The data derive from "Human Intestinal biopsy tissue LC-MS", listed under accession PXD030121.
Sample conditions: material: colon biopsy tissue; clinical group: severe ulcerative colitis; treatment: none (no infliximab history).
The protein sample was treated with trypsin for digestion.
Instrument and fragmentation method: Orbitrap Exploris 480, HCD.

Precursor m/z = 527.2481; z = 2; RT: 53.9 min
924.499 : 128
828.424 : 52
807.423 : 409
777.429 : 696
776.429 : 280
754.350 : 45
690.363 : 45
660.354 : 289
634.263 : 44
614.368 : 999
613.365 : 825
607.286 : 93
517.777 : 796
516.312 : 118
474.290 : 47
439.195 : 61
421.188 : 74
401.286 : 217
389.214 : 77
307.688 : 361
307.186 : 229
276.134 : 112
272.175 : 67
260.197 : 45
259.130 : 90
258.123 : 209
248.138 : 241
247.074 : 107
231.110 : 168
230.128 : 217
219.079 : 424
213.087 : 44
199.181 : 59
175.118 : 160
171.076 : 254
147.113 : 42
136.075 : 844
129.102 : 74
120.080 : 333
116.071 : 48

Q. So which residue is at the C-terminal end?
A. Lysine (K).

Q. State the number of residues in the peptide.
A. 9 residues in total.

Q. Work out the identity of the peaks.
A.
- imm F, 120.080
- y1-H2O+, 129.102
- y1+, 147.113
- a2+, 219.079
- b2+, 247.074
- y2+, 260.197
- y4+, 474.290
- y6+, 660.354
- y7+, 807.423

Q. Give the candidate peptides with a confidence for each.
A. DMFGEDVLK (confidence 0.99)
Another precursor seems to contribute: QFYPDLIR, 2+, precursor 526.28. Ions: y1+ 175.118, b2+ 276.134, y3+ 401.286, b3+ 439.195, y4+ 516.312, y5+ 613.365, y6+ 776.429